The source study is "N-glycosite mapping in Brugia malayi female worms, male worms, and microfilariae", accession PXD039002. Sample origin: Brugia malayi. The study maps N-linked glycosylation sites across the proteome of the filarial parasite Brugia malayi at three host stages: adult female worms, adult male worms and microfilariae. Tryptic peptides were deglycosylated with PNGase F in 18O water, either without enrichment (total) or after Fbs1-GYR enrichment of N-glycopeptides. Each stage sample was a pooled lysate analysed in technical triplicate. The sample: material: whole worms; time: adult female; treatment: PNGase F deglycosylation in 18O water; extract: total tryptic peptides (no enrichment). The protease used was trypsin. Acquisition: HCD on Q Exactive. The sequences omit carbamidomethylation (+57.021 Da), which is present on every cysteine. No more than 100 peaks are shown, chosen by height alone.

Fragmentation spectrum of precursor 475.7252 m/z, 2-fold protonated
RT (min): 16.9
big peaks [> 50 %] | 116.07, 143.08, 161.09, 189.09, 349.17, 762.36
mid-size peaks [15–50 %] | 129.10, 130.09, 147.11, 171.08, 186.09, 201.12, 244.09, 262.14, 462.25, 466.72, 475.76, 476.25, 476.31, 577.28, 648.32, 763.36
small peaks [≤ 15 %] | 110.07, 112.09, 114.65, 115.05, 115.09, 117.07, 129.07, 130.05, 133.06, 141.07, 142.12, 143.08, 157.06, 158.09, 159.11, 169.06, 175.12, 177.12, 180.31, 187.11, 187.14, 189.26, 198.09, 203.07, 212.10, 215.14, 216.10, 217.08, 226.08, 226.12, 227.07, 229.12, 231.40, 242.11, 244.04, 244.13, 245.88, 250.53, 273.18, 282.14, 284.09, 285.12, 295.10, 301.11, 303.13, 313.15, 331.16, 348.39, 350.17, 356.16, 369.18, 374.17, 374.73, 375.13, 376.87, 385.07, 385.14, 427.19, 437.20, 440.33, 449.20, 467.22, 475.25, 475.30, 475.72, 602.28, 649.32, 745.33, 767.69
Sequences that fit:
1) STNADISDK: firm
Modified residues: none | Chemical formula: C37H63N11O18 | Theoretical neutral mass: 949.4353 Da | Mass error: +0.6 ppm | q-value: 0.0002 | Neutral mass: 949.436 Da | Stretches of unproven order: S1-T2
Fragment assignments:
129.10: y1-H2O
130.09: y1-NH3
147.11: y1
158.09: int(NA-CO)
161.09: a2
171.08: b2-H2O
186.09: int(NA)
189.09: b2
198.09: int(TN-H2O)
201.12: int(IS)
203.07: int(SD)
216.10: int(TN)
229.12: int(DI)
244.13: y2-H2O
262.14: y2
285.12: b3-H2O
301.11: int(NAD)
303.13: b3
331.16: y3-H2O
349.17: y3
350.17: y3 M+1
356.16: b4-H2O
374.17: b4
462.25: y4
466.72: prec-H2O 2+
467.22: prec-H2O 2+ M+1
475.72: prec 2+
577.28: y5
602.28: b6
648.32: y6
649.32: y6 M+1
745.33: y7-NH3
762.36: y7
763.36: y7 M+1